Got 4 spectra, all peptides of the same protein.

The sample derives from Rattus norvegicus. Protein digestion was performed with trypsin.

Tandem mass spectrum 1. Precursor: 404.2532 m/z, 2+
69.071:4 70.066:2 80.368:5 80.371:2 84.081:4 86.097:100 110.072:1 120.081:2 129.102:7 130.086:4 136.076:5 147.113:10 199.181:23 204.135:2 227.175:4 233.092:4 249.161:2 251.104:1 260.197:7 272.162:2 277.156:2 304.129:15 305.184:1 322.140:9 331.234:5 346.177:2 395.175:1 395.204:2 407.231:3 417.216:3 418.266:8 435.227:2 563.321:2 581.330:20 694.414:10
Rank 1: ILYSALK
Conf.: secure, 99%
Fragment matches: imm(L/I) 86.10 | a2 199.18 | y5 581.33 | YSA-H2O internal 304.13 | y6 694.41 | y1 147.11 | YSA internal 322.14 | y4 418.27 | y2 260.20 | y1-H2O 129.10 | imm(Y) 136.08 | y3 331.23 | imm(K-NH3) 84.08 | y1-NH3 130.09 | b2 227.18 | YS-H2O internal 233.09 | LYSA internal 435.23 | LY internal 277.16 | SAL internal 272.16 | LY-CO internal 249.16 | y5-H2O 563.32 | YS internal 251.10

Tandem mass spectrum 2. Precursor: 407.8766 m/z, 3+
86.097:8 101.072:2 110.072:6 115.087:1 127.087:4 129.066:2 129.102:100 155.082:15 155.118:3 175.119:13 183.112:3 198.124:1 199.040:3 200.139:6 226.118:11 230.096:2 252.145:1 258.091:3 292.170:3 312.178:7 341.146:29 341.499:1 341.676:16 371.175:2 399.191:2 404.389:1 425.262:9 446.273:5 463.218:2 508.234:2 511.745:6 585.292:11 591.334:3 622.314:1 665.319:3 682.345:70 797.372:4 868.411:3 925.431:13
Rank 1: AKPGADPC[+57.0215]LHR
Conf.: secure, 98%
Fragment matches: y5 682.35 | PGAD internal 341.15 | y5++ 341.68 | PG internal 155.08 | y8 925.43 | y1 175.12 | PGA internal 226.12 | y4 585.29 | y3 425.26 | imm(L/I) 86.10 | y2 312.18 | b2 200.14 | imm(H) 110.07 | y9++ 511.75 | PG-CO internal 127.09 | y5-NH3 665.32 | y7 868.41 | b2-NH3 183.11 | PC[+57.0215] internal 258.09 | y8++ 463.22 | PC[+57.0215]-CO internal 230.10 | GA internal 129.07 | PC[+57.0215]LH internal 508.23 | PC[+57.0215]L internal 371.18 | GA-CO internal 101.07 | y9+++ 341.50

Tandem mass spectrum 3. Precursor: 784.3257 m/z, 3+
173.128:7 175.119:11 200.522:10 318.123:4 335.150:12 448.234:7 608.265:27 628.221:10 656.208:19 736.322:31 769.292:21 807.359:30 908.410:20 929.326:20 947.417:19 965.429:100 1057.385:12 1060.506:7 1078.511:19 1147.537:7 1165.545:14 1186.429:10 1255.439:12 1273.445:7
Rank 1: N[+0.9840]GGC[+57.0215]EHIC[+57.0215]QESLGTAQC[+57.0215]LC[+57.0215]R
Conf.: secure, 98%
Fragment matches: y8 965.43 | y5 736.32 | y6 807.36 | y4 608.27 | b7 769.29 | y7 908.41 | b8 929.33 | y9 1078.51 | y8-H2O 947.42 | b6 656.21 | y10 1165.55 | b11-H2O 1255.44 | y2 335.15 | b9 1057.39 | y1 175.12 | b11-H2O++ 628.22 | b10 1186.43 | b11 1273.45 | y3 448.23 | y10-H2O 1147.54 | y9-H2O 1060.51 | y2-NH3 318.12

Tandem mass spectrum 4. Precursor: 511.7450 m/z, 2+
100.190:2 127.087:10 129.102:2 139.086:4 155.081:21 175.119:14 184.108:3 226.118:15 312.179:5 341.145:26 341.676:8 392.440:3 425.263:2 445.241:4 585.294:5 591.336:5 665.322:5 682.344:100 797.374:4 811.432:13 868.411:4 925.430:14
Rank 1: PGADPC[+57.0215]LHR
Conf.: secure, 99%
Fragment matches: y5 682.34 | b4 341.15 | b2 155.08 | b3 226.12 | y1 175.12 | y8 925.43 | a2 127.09 | y5++ 341.68 | y5-NH3 665.32 | y2 312.18 | y4 585.29 | y6 797.37 | y7 868.41 | y3 425.26

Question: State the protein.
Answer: Pro-epidermal growth factor (Egf, P07522).

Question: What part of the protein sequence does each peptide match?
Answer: ILYSALK (260-266), AKPGADPCLHR (740-750), PGADPCLHR (742-750), NGGCEHICQESLGTAQCLCR (751-770).

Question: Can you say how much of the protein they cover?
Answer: Covered residues: 38/1133 (3%).